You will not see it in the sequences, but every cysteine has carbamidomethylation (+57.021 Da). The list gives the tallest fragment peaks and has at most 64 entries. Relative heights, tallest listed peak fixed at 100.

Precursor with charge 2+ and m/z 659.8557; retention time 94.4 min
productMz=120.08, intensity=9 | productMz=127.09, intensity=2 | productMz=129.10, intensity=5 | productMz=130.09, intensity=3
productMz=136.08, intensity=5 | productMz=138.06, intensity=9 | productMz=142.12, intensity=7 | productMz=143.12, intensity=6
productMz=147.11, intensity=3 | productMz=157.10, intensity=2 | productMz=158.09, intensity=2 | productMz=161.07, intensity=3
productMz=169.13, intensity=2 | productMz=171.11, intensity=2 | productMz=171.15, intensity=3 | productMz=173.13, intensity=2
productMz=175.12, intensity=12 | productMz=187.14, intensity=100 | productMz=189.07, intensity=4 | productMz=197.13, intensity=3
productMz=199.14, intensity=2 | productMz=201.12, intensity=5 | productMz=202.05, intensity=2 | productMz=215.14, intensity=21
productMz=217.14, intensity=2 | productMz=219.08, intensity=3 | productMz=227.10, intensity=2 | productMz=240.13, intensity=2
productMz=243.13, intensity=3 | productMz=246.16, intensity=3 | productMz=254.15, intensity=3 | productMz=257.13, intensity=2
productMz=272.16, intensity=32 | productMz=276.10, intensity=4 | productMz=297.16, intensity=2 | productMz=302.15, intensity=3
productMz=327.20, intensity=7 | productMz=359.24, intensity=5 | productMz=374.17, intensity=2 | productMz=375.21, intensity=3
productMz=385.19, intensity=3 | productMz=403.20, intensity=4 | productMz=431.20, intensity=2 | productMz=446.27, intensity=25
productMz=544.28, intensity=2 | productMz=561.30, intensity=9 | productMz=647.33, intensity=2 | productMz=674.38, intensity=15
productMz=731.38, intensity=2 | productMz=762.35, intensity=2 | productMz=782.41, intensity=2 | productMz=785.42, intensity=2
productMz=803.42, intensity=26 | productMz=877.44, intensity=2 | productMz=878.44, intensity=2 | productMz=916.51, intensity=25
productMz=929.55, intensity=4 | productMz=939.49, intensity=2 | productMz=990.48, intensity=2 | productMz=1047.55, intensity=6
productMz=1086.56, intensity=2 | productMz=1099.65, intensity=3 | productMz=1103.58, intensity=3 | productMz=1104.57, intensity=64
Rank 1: TIGMIELN(deam)SIAR (secure, 99%)
Chemical formula: C56H99N15O19S
Precursor error: +0.5 ppm
Precursor neutral mass: 1317.697 Da
Stretches of unproven order: T1-I2
Peaks accounted for: 187.14 = a2, 1104.57 = y10, 272.16 = b3, 803.42 = y7, 916.51 = y8, 446.27 = y4, 215.14 = b2, 674.38 = y6, 175.12 = y1, 561.30 = y5, 143.12 = int IG-CO, 1047.55 = y9, 201.12 = int SI, 359.24 = y3, 403.20 = b4, 189.07 = int GM, 243.13 = int IE, 302.15 = int IGM, 246.16 = y2, 385.19 = b4-H2O, 197.13 = b2-H2O, 375.21 = a4, 161.07 = int GM-CO, 254.15 = b3-H2O, 785.42 = y7-H2O, 544.28 = y5-NH3, 171.11 = int IG, 431.20 = int GMIE, 1086.56 = y10-H2O, 173.13 = int SI-CO, 158.09 = y1-NH3

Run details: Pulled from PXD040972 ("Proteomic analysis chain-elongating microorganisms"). The sample: organism: Clostridium kluyveri-dominated enrichment culture; material: cell pellet; medium: mineral medium. Protein cleavage by trypsin. Fragmentation: HCD; instrument: Q Exactive.